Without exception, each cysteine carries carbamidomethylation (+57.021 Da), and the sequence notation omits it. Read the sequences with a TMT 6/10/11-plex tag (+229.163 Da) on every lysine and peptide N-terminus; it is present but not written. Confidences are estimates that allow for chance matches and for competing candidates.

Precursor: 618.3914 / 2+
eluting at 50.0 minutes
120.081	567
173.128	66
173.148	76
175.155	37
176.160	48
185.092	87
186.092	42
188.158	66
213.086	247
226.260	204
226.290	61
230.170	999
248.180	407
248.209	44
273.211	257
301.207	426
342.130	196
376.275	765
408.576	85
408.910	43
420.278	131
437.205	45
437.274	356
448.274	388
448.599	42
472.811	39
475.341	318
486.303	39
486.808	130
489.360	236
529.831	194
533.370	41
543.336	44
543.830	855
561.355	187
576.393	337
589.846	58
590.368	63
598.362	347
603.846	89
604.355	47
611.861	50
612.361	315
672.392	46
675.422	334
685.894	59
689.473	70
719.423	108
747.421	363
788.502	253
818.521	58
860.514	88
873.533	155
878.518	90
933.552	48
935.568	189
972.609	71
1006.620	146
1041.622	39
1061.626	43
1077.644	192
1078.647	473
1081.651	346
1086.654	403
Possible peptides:
- AFLGELK - 0.60
Assigned peaks:
120.081	567 (imm. F)
173.128	66 (?)
173.148	76 (?)
175.155	37 (?)
176.160	48 (?)
185.092	87 (?)
186.092	42 (?)
188.158	66 (?)
213.086	247 (?)
226.260	204 (?)
226.290	61 (?)
230.170	999 (tag ion)
248.180	407 (?)
248.209	44 (?)
273.211	257 (a1+)
301.207	426 (b1+)
342.130	196 (?)
376.275	765 (y1+)
408.576	85 (?)
408.910	43 (?)
420.278	131 (a2+)
437.205	45 (?)
437.274	356 (?)
448.274	388 (b2+)
448.599	42 (?)
472.811	39 (?)
475.341	318 (?)
486.303	39 (?)
486.808	130 (?)
489.360	236 (y2+)
529.831	194 (?)
533.370	41 (a3+)
543.336	44 (?)
543.830	855 (?)
561.355	187 (b3+)
576.393	337 (?)
589.846	58 (?)
590.368	63 (?)
598.362	347 (?)
603.846	89 (?)
604.355	47 (?)
611.861	50 (?)
612.361	315 (?)
672.392	46 (?)
675.422	334 (y4+)
685.894	59 (?)
689.473	70 (?)
719.423	108 (a5+)
747.421	363 (b5+)
788.502	253 (y5+)
818.521	58 (?)
860.514	88 (b6+)
873.533	155 (?)
878.518	90 (?)
933.552	48 (?)
935.568	189 (y6+)
972.609	71 (?)
1006.620	146 (?)
1041.622	39 (?)
1061.626	43 (?)
1077.644	192 (?)
1078.647	473 (?)
1081.651	346 (?)
1086.654	403 (?)

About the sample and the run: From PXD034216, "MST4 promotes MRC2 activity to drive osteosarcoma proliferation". Taxon: Homo sapiens. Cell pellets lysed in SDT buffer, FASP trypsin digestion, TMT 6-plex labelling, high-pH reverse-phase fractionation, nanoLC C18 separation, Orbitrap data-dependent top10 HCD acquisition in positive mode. Sample conditions: strain: SaOS-2; material: osteosarcoma cells; tmt mix: MST4 overexpression and empty vector control, three replicates each. The digest was prepared with trypsin. Mass spectrometer Orbitrap Fusion, fragmentation HCD.